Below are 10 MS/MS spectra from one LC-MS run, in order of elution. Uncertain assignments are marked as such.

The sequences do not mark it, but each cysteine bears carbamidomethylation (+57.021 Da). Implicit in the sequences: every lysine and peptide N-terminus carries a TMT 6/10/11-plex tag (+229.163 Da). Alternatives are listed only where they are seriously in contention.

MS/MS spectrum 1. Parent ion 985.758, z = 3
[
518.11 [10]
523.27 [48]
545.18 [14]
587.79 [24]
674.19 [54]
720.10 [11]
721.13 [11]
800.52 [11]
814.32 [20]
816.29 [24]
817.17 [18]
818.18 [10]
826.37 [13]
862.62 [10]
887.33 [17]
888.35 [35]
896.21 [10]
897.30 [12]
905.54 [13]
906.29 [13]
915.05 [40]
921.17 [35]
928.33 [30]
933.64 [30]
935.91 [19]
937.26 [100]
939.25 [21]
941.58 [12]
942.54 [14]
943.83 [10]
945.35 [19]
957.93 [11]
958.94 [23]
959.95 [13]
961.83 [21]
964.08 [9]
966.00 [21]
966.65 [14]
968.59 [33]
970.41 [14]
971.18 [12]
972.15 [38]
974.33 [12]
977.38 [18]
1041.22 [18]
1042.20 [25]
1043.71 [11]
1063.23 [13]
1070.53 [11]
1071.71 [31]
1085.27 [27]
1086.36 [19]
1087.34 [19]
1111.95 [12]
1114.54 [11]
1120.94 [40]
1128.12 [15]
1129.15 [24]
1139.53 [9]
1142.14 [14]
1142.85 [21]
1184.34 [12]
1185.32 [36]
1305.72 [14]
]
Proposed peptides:
- NSSPGGSPGDPSSPTSSVSPGS[Phospho]PPSS[Phospho]PR (55%)
- NSSPGGSPGDPSSPTSSVSPGS[Phospho]PPS[Phospho]SPR (15%)
- NSSPGGSPGDPSSPTSSVS[Phospho]PGSPPSS[Phospho]PR (5%)
The doubt is over which residue is modified.
Annotated peaks for the first candidate: b3+ = 518.11 | y15++ = 800.52 | b7+ = 816.29 | y7+ or y17++ = 887.33 | y18++ = 935.91 | b19++ = 957.93 | b9+ = 970.41 | y9+ = 1041.22 | y21++ = 1070.53 | y23++ = 1142.85

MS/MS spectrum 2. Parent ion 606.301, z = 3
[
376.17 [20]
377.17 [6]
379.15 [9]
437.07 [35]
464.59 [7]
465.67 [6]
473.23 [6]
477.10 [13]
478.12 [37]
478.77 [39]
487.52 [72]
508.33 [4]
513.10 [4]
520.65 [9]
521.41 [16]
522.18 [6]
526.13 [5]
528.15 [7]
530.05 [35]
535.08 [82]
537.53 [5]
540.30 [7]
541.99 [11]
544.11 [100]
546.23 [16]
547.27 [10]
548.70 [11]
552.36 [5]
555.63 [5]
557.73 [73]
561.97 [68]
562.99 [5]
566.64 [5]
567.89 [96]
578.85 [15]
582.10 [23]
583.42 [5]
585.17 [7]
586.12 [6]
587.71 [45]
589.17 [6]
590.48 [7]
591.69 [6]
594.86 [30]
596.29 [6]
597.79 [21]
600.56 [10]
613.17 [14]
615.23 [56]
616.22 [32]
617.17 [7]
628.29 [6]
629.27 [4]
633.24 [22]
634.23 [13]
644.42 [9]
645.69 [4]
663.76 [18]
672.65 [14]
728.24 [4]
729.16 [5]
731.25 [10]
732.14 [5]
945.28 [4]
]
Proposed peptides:
- NFHEDTLSS[Phospho]TK (80%)
- NFHEDTLSST[Phospho]K (15%)
The doubt is over which residue is modified.
Annotated peaks for the first candidate: y1+ = 376.17 | y1+ M+1 = 377.17 | b4++ = 379.15 | b5++ = 437.07 | y2+ = 477.10 | b6++ = 487.52 | b7++ = 544.11 | y3-H3PO4+ or y8-H3PO4++ = 546.23 | b8++ = 587.71 | precursor-H2O+++ = 600.56 | b3+ = 628.29 | y4-H3PO4+ = 633.24 | y3+ = 644.42 | y9++ = 663.76 | b10-H3PO4++ = 672.65 | y4+ = 731.25 | y4+ M+1 = 732.14

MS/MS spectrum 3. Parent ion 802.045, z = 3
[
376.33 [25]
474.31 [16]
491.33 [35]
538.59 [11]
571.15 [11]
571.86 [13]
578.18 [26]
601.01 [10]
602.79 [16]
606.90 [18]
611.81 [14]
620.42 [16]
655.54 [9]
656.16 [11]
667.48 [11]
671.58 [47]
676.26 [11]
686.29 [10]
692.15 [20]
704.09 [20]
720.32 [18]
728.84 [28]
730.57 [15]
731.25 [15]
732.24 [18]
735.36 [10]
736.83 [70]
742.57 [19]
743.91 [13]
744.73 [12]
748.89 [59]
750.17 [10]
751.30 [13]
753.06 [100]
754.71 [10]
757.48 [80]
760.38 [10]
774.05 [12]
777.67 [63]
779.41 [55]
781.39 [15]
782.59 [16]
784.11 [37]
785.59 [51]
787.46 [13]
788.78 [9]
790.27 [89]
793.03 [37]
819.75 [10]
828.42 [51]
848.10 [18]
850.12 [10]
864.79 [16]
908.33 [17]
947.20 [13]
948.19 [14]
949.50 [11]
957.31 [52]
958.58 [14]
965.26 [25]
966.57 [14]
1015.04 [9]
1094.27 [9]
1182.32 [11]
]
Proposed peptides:
- LEEALS[Phospho]TEGAEDTGNSDK (75%)
- LEEALST[Phospho]EGAEDTGNSDK (25%)
The doubt is over which residue is modified.
Annotated peaks for the first candidate: y1+ = 376.33 | y2+ = 491.33 | b9-H3PO4++ = 571.15 | y3+ = 578.18 | b10-H3PO4++ = 606.90 | b9++ = 620.42 | b11-H3PO4++ = 671.58 | y11++ = 676.26 | y4+ = 692.15 | b11++ = 720.32 | b12-H3PO4++ = 728.84 | b12++ = 777.67 | b13-H3PO4++ = 779.41 | b5+ = 785.59 | b13++ = 828.42 | b15-H3PO4++ = 864.79 | b16-H3PO4++ = 908.33 | b16++ = 957.31 | y7+ = 965.26 | b17++ = 1015.04 | y8+ = 1094.27 | b8+ = 1182.32

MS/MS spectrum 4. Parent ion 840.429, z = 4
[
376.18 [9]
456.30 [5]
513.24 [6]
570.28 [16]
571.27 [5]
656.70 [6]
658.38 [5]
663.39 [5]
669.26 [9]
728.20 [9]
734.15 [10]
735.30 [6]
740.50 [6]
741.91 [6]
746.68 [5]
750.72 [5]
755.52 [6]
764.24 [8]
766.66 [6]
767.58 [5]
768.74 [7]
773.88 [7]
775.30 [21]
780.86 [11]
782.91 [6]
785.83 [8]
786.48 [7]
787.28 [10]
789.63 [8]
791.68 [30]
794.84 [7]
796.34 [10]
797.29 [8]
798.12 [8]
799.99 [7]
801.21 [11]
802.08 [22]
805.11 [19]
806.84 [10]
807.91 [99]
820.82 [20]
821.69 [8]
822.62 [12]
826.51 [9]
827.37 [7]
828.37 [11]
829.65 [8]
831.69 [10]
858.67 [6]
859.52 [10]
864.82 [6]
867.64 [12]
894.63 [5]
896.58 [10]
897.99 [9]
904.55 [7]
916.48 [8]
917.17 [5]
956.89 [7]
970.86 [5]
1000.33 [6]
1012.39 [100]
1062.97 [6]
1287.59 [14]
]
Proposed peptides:
- VDSEGIS[Phospho]PNRTSHAAPAATSGFVGAVGHK (45%)
- VDSEGISPNRTS[Phospho]HAAPAATSGFVGAVGHK (25%)
- VDS[Phospho]EGISPNRTSHAAPAATSGFVGAVGHK (10%)
- VDSEGISPNRT[Phospho]SHAAPAATSGFVGAVGHK (10%)
The doubt is over which residue is modified.
Annotated peaks for the first candidate: y1+ = 376.18 | y3+ = 570.28 | y3+ M+1 = 571.27 | y4+ = 669.26 | b12-H3PO4++ = 728.20 | y5+ = 740.50 | y14++ = 764.24 | b13-H3PO4++ = 796.34 | y15++ = 799.99 | y16-H2O++ = 826.51 | b15-H3PO4++ = 867.64 | y7+ = 896.58 | b15++ = 916.48 | b17++ = 1000.33

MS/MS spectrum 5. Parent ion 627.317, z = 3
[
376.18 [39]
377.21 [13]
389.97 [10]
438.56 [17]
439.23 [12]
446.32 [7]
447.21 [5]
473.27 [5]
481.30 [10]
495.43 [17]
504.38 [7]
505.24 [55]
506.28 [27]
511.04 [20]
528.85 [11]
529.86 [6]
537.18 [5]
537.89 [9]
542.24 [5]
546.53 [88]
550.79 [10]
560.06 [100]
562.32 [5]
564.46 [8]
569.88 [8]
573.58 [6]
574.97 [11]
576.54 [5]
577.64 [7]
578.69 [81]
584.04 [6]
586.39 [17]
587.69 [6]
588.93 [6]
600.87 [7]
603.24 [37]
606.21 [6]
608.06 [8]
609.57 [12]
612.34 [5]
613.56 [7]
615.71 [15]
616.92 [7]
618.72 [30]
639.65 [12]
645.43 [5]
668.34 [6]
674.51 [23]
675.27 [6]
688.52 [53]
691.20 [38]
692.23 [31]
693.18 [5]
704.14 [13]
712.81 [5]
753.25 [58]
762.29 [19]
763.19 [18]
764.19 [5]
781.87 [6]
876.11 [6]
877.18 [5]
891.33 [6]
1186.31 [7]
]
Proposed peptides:
- LHGS[Phospho]GDLEAWEK (99%)
Backbone bonds with an ion: 8 of 11; Stretches of unproven order: L1-G3, G5-D6
Annotated peaks: y1+ = 376.18 | y1+ M+1 = 377.21 | b6++ = 438.56 | b7++ = 495.43 | y2+ = 505.24 | b3+ = 537.18 | b9-H3PO4++ = 546.53 | b8-H2O++ = 550.79 | y7++ or b8++ = 560.06 | b9-H2O++ = 586.39 | b4-H3PO4+ = 606.21 | b10++ = 688.52 | y3+ = 691.20 | b4+ = 704.14 | b11++ = 753.25 | y4+ = 762.29

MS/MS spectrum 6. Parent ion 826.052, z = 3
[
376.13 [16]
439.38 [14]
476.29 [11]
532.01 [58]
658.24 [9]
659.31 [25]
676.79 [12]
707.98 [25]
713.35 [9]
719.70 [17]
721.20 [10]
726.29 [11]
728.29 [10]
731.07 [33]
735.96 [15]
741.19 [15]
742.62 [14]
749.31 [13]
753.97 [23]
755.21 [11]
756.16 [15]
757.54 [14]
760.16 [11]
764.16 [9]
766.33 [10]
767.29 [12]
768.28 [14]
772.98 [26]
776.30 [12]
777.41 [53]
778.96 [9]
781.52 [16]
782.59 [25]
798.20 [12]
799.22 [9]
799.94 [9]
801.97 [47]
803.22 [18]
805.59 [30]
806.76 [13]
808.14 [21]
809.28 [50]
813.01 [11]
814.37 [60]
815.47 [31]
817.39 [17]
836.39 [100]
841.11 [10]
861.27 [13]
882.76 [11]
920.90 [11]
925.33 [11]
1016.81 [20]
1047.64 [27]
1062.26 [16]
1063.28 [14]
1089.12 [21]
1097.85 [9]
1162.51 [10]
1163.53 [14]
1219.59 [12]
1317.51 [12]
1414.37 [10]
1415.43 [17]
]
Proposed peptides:
- GHPDLQGQPADDIFES[Phospho]IGDR (90%)
Backbone bonds with an ion: 8 of 19; Stretches of unproven order: G1-D4, G7-Q8, A10-D12, I13-F14, S16-R20
Annotated peaks: b6++ = 439.38 | b8++ = 532.01 | y6-H3PO4+ = 658.24 | y11++ = 659.31 | y12++ = 707.98 | b12++ = 731.07 | b5+ = 749.31 | y6+ = 756.16 | b14++ = 861.27 | y16++ = 920.90 | b15++ = 925.33 | y11-H3PO4+ = 1219.59 | y11+ = 1317.51

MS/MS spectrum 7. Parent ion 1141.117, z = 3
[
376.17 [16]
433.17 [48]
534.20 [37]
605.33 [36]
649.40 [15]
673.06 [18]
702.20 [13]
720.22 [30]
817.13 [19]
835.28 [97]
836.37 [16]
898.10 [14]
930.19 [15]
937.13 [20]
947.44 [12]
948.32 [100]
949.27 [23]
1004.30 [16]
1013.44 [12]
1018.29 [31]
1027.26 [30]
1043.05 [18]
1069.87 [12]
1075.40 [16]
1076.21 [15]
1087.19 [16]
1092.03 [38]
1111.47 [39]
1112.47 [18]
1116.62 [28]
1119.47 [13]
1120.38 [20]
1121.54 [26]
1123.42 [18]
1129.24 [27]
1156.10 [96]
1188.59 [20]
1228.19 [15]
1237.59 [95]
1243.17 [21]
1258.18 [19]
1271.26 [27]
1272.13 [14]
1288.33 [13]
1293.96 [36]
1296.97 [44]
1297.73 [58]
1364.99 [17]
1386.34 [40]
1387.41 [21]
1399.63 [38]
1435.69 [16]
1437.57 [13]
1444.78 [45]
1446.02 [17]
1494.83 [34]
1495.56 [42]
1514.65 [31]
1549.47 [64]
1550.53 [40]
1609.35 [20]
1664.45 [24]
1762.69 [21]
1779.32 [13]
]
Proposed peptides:
- GDAET[Phospho]DEEDDYDDDDDWYLDDATGK (90%)
- GDAETDEEDDY[Phospho]DDDDDWYLDDATGK (10%)
The doubt is over which residue is modified.
Backbone bonds with an ion: 15 of 24; Stretches of unproven order: G1-D6, E8-D9
Annotated peaks for the first candidate: y1+ = 376.17 | y2+ = 433.17 | y3+ = 534.20 | y4+ = 605.33 | y9++ = 649.40 | y5-H2O+ = 702.20 | y5+ = 720.22 | y6+ = 835.28 | y6+ M+1 = 836.37 | b6+ = 898.10 | y14++ = 937.13 | y7+ = 948.32 | y7+ M+1 = 949.27 | y15++ = 1018.29 | b7+ = 1027.26 | y8+ = 1111.47 | y8+ M+1 = 1112.47 | b17++ = 1156.10 | b18-H3PO4++ = 1188.59 | b18-H2O++ = 1228.19 | b18++ = 1237.59 | b9+ = 1271.26 | b9+ M+1 = 1272.13 | b10-H3PO4+ = 1288.33 | b19++ = 1293.96 | y9+ = 1297.73 | b10+ = 1386.34 | b10+ M+1 = 1387.41 | b22++ = 1444.78 | b23++ = 1494.83 | b24-H2O++ = 1514.65 | b11+ = 1549.47 | b11+ M+1 = 1550.53 | b12+ = 1664.45

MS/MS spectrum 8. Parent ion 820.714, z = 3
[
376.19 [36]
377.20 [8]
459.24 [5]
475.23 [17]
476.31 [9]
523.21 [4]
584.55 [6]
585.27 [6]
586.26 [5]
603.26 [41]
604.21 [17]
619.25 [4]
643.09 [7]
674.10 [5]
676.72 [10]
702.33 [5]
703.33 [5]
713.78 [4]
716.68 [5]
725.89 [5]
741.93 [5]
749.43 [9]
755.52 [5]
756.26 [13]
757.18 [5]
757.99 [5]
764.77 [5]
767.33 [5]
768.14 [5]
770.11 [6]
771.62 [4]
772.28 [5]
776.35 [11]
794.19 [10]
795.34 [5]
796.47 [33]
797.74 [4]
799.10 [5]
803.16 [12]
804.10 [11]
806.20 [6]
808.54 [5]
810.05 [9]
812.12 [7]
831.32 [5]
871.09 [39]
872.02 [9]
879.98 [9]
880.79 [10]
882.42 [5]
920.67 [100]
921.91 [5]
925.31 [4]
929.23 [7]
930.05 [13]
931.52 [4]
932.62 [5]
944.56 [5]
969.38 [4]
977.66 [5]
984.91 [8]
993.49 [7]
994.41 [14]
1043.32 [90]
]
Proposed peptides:
- IIYDSDS[Phospho]ES[Phospho]EETVQVK (35%)
- IIYDS[Phospho]DSES[Phospho]EETVQVK (25%)
- IIYDS[Phospho]DS[Phospho]ESEETVQVK (25%)
The doubt is over which residue is modified.
Annotated peaks for the first candidate: y1+ = 376.19 | y1+ M+1 = 377.20 | y2+ = 475.23 | y3+ = 603.26 | y3+ M+1 = 604.21 | b3+ = 619.25 | y4+ = 702.33 | y10-H3PO4++ = 713.78 | b12-H2O++ = 871.09 | b12++ = 879.98 | b13-H3PO4++ = 880.79 | b15++ = 1043.32

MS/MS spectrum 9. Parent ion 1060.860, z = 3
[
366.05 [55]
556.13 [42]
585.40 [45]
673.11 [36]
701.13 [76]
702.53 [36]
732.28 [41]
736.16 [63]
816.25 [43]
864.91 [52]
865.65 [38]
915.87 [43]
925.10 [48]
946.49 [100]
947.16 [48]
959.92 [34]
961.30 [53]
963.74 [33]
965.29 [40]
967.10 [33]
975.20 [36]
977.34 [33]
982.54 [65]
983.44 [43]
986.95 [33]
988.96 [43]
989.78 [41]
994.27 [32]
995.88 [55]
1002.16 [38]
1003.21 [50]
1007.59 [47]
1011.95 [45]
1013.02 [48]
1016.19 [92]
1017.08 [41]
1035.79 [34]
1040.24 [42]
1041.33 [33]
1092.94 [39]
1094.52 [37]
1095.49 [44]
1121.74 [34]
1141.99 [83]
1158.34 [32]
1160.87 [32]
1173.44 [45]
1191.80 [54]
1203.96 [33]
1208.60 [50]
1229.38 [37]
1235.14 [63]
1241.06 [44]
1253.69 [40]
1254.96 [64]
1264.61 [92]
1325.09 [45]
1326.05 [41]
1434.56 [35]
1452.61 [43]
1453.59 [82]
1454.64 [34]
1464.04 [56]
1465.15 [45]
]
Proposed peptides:
- TQNQPPVLEDTPDNIETGS[Phospho]VCTKV (55%)
- TQNQPPVLEDTPDNIET[Phospho]GSVCTKV (25%)
- TQNQPPVLEDTPDNIETGSVCT[Phospho]KV (15%)
The doubt is over which residue is modified.
Annotated peaks for the first candidate: y12++ or y13-H3PO4++ = 816.25 | y13++ = 864.91 | y14++ = 915.87 | b15++ = 946.49 | b19++ = 1173.44 | y20++ = 1241.06 | b11+ = 1452.61

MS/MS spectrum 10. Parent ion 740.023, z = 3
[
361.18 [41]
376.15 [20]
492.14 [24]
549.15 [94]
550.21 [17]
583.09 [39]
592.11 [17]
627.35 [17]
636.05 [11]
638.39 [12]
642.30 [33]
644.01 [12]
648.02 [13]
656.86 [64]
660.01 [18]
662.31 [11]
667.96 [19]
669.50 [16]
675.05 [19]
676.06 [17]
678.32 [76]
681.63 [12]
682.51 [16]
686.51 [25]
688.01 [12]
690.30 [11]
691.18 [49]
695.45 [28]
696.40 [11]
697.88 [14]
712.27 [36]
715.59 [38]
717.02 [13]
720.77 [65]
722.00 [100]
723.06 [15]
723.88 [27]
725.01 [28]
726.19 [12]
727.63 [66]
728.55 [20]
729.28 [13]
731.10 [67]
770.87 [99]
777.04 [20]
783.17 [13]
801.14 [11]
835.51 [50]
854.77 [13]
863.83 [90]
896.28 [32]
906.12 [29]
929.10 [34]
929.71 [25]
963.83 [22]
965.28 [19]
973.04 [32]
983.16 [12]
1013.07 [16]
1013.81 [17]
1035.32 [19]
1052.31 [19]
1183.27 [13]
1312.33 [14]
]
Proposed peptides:
- AS[Phospho]LSDLSSLEEVEGMSVR (45%)
- ASLS[Phospho]DLSSLEEVEGMSVR (45%)
The doubt is over which residue is modified.
Annotated peaks for the first candidate: y3+ = 361.18 | y4+ = 492.14 | y5+ = 549.15 | y5+ M+1 = 550.21 | b9-H2O++ = 583.09 | b9++ = 592.11 | b10++ = 656.86 | y6+ = 678.32 | b11-H2O++ = 712.27 | b12++ = 770.87 | b5+ = 783.17 | b13++ = 835.51 | b14-H2O++ = 854.77 | b14++ = 863.83 | b6+ = 896.28 | b15++ = 929.10 | b16-H2O++ = 963.83 | b7-H2O+ = 965.28 | b16++ = 973.04 | b7+ = 983.16 | y9+ = 1035.32 | b8-H2O+ = 1052.31 | b10+ = 1312.33

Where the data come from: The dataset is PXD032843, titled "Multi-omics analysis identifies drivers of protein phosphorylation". Species: Mus musculus. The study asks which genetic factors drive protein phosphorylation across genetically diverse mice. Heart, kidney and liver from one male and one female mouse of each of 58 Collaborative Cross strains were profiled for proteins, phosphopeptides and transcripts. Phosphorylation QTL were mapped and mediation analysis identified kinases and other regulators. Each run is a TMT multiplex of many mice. Sample details: strain: Collaborative Cross strains (mixed in multiplex); material: liver; treatment: fasted 6 hours; extract: Fe-NTA phosphopeptide enrichment; multiplexed samples: male and female mice of 58 Collaborative Cross strains plus pooled reference. Protease used: trypsin. Which fragmentation method? CID. Fragment masses are of low resolution, good to about 0.5 m/z.